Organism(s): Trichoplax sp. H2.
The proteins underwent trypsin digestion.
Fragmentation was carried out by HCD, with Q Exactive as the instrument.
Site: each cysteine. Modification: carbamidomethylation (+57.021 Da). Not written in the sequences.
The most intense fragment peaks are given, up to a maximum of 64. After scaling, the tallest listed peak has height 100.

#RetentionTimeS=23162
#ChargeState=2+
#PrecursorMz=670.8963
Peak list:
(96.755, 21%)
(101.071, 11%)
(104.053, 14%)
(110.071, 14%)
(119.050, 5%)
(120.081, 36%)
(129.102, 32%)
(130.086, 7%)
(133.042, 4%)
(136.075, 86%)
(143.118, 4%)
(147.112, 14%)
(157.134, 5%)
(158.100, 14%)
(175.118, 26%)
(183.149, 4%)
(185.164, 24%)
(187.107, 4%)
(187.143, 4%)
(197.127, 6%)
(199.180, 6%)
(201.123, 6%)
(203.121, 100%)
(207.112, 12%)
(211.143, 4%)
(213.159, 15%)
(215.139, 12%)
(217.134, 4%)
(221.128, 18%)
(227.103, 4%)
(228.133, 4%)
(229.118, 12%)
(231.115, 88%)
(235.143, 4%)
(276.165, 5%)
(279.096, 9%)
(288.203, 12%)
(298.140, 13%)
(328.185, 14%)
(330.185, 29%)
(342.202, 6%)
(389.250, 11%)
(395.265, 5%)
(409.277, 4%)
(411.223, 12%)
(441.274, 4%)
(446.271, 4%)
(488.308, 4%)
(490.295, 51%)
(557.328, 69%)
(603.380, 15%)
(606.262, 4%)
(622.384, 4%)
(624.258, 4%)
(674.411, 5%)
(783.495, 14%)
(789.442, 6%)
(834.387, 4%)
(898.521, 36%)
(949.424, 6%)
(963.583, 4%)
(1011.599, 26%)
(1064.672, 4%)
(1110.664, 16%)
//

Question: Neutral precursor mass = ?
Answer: By the relation M = (m/z − 1.00728) × 2, M is 1339.778 Da.

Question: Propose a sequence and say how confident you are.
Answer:
  MVVLDLIPEAIK [0.99]

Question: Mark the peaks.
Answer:
- 104.05: immonium M
- 129.10: y1-H2O
- 130.09: y1-NH3
- 147.11: y1
- 183.15: internal-IP-CO
- 185.16: internal-VL-CO
- 201.12: internal-LD-CO
- 203.12: a2
- 211.14: internal-IP
- 213.16: internal-VL
- 227.10: internal-PE
- 229.12: internal-LD
- 231.12: b2
- 298.14: internal-PEA
- 328.19: internal-VLD
- 330.19: b3
- 342.20: internal-LDL
- 411.22: internal-IPEA
- 557.33: y5
- 783.50: y7
- 898.52: y8
- 1011.60: y9
- 1110.66: y10

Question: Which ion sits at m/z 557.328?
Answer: The m/z 557.328 peak is y5, meaning the last 5 residues (PEAIK), charge 1+.

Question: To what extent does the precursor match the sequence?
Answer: The computed m/z is 670.8965; the error is therefore -0.3 ppm.

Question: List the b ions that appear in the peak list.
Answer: b2 and b3.

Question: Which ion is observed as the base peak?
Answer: Identity of m/z 203.121: a2 - the first 2 residues (MV), charge 1+, minus CO.